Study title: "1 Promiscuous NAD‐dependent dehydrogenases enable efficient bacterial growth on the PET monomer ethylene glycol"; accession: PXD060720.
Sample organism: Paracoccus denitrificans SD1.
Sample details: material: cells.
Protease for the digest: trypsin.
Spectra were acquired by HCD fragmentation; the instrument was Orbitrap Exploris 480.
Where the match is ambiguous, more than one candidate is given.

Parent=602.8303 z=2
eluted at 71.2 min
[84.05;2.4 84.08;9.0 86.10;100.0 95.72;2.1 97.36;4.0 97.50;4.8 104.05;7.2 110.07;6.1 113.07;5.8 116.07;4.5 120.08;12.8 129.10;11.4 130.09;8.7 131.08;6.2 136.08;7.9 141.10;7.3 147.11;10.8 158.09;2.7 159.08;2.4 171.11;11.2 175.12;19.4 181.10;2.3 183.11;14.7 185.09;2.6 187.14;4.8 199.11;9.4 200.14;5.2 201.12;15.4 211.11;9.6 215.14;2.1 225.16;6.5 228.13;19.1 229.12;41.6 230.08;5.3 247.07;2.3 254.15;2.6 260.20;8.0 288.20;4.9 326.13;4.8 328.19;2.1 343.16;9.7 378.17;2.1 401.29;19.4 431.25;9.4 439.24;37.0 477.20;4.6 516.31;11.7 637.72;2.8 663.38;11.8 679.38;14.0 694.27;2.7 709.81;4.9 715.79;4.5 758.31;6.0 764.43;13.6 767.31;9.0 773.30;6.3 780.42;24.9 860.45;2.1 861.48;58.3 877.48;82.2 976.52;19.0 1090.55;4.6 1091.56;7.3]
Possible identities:
1) LDVPTYDILR - 0.99
PTMs: none
Bond coverage: 8 of 9
Protein: Formate dehydrogenase (Quinone-dependent) catalytic subunit (Pden_2829, A1B5W9)
Location: 328-337
Organism: Paracoccus denitrificans
What each peak is:
[84.05;2.4(unassigned) 84.08;9.0(unassigned) 86.10;100.0(immonium L/I) 95.72;2.1(unassigned) 97.36;4.0(unassigned) 97.50;4.8(unassigned) 104.05;7.2(unassigned) 110.07;6.1(unassigned) 113.07;5.8(unassigned) 116.07;4.5(unassigned) 120.08;12.8(unassigned) 129.10;11.4(unassigned) 130.09;8.7(unassigned) 131.08;6.2(unassigned) 136.08;7.9(immonium Y) 141.10;7.3(unassigned) 147.11;10.8(unassigned) 158.09;2.7(y1-NH3) 159.08;2.4(unassigned) 171.11;11.2(internal PT-CO) 175.12;19.4(y1) 181.10;2.3(internal PT-H2O) 183.11;14.7(unassigned) 185.09;2.6(unassigned) 187.14;4.8(unassigned) 199.11;9.4(internal PT) 200.14;5.2(unassigned) 201.12;15.4(a2) 211.11;9.6(b2-H2O) 215.14;2.1(unassigned) 225.16;6.5(unassigned) 228.13;19.1(unassigned) 229.12;41.6(b2) 230.08;5.3(unassigned) 247.07;2.3(unassigned) 254.15;2.6(unassigned) 260.20;8.0(unassigned) 288.20;4.9(y2) 326.13;4.8(unassigned) 328.19;2.1(b3) 343.16;9.7(unassigned) 378.17;2.1(unassigned) 401.29;19.4(y3) 431.25;9.4(unassigned) 439.24;37.0(y7^2) 477.20;4.6(internal PTYD) 516.31;11.7(y4) 637.72;2.8(unassigned) 663.38;11.8(unassigned) 679.38;14.0(y5) 694.27;2.7(unassigned) 709.81;4.9(unassigned) 715.79;4.5(unassigned) 758.31;6.0(unassigned) 764.43;13.6(unassigned) 767.31;9.0(unassigned) 773.30;6.3(unassigned) 780.42;24.9(y6) 860.45;2.1(y7-NH3) 861.48;58.3(unassigned) 877.48;82.2(y7) 976.52;19.0(unassigned) 1090.55;4.6(unassigned) 1091.56;7.3(unassigned)]